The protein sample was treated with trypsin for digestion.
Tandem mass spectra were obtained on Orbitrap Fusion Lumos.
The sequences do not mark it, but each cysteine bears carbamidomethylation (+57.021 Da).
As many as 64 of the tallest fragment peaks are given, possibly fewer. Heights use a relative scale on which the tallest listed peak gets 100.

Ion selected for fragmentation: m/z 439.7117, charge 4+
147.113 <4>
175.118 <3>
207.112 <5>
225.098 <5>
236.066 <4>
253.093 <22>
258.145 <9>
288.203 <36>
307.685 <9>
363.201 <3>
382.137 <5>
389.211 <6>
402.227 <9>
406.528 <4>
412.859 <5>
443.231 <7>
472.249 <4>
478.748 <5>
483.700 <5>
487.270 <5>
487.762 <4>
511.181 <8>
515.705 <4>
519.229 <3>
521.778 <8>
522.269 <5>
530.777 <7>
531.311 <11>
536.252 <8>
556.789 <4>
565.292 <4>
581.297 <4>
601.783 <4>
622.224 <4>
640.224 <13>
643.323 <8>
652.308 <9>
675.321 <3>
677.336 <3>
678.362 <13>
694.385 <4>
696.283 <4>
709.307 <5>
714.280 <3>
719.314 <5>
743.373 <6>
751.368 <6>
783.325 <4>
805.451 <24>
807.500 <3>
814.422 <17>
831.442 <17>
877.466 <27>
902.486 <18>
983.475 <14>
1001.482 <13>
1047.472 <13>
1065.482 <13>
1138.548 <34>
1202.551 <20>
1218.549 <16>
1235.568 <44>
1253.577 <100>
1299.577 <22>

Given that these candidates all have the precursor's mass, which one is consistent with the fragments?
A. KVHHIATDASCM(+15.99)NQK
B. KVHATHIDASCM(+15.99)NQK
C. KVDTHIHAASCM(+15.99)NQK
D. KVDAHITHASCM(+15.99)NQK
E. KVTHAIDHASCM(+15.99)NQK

The answer is C, KVDTHIHAASCM(+15.99)NQK.

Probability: 99%
Fragment annotation:
147.113 y1+
258.145 y2-NH3+
389.211 y3+
443.231 b8-NH3++
472.249 y4-CH4SO+
478.748 b9-NH3++
487.270 b9++
519.229 y4-NH3+
521.778 b10-H2O++
522.269 b10-NH3++
530.777 b10++
536.252 y4+
581.297 b5+
601.783 b11-H2O++
675.321 b12-H2O++
694.385 b6+
696.283 y5+
719.314 y6-CH4SO+
783.325 y6+
814.422 b7-NH3+
831.442 b7+
902.486 b8+
1202.551 b11-H2O+